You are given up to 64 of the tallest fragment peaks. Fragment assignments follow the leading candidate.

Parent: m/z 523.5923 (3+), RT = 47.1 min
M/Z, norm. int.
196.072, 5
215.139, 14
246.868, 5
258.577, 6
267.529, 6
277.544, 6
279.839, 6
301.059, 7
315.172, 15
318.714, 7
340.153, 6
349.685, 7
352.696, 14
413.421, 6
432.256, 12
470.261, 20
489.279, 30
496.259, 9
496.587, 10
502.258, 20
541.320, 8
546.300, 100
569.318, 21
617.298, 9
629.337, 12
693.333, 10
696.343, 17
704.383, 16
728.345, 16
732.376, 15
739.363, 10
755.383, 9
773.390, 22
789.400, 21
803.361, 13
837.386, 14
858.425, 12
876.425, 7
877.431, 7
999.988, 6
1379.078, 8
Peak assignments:
- y4, 432.256
- y5, 489.279
- precursor-64^3, 502.258
- a5, 541.320
- y6, 546.300
- b5, 569.318
- y7-64, 629.337
- y7, 693.333
- y14-64^2, 696.343
- a6, 704.383
- y14^2, 728.345
- b6, 732.376
- y9-64, 773.390
- b7, 789.400
- y9, 837.386
- b8-18, 858.425
- b8, 876.425
- b8 13C, 877.431
First choice: INRNAYGSM[Oxidation]GGGSLR
Posterior probability: 99%
Next best: none in contention
Modified residues: oxidation on M9 | Error: +1.6 ppm | Matched intensity: 64% | Bond coverage: 8 of 14 | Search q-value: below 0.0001 | Protein: Bacteriochlorophyll c-binding protein (csmA, P0A314)

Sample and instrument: Biological source: Chlorobaculum tepidum TLS. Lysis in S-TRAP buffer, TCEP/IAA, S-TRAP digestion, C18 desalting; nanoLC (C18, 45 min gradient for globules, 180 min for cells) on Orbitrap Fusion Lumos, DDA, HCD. Recorded for this sample: material: whole cell lysate; time: 40 hours post incubation. Digest: trypsin. The data were collected using HCD fragmentation.